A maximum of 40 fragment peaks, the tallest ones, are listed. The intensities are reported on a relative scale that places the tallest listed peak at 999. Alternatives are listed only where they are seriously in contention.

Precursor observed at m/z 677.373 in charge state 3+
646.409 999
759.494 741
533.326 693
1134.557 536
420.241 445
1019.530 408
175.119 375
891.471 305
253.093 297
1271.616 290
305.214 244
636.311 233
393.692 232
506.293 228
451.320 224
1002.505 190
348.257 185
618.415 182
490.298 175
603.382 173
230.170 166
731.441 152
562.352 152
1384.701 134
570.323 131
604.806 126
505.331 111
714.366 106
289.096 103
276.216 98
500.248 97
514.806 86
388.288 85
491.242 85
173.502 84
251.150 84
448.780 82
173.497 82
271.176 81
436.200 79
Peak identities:
m/z 175.12: y1
m/z 490.30: y4
m/z 603.38: y5
m/z 731.44: y6
m/z 891.47: y7
m/z 1019.53: y8
m/z 1134.56: y9
m/z 1271.62: y10
m/z 636.31: y10 2+
m/z 1384.70: y11
m/z 420.24: b1
m/z 533.33: b2
m/z 646.41: b3
m/z 759.49: b4
m/z 448.78: b5 2+
m/z 506.29: b6 2+
m/z 570.32: b7 2+
m/z 714.37: b9 2+
m/z 271.18: y2-NH3
m/z 1002.51: y8-NH3
m/z 505.33: a2
m/z 618.42: a3
m/z 251.15: internal-LH
m/z 253.09: internal-HD
m/z 289.10: internal-QC[Carbamidomethyl]
m/z 305.21: whole tag
Top hit: [TMTpro]-DLLLHDQC[Carbamidomethyl]QITTLR (99%)
PTMs: a TMTpro tag on the N-terminus and carbamidomethylation on C8
Molecular formula: C81[13C]7H149N23[15N]2O27S
Bond coverage: 11 of 13
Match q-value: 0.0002
Species: Rattus norvegicus
Residues whose order the peaks leave open: T11-L13

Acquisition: The sample under study is from Rattus norvegicus. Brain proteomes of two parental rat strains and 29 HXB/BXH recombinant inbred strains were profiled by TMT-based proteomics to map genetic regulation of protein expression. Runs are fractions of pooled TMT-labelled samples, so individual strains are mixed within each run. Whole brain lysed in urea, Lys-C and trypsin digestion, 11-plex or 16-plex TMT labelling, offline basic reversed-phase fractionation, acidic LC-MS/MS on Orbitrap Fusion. Sample conditions: material: whole brain. The digesting enzyme was trypsin. Fragmentation: HCD; instrument: Orbitrap Fusion.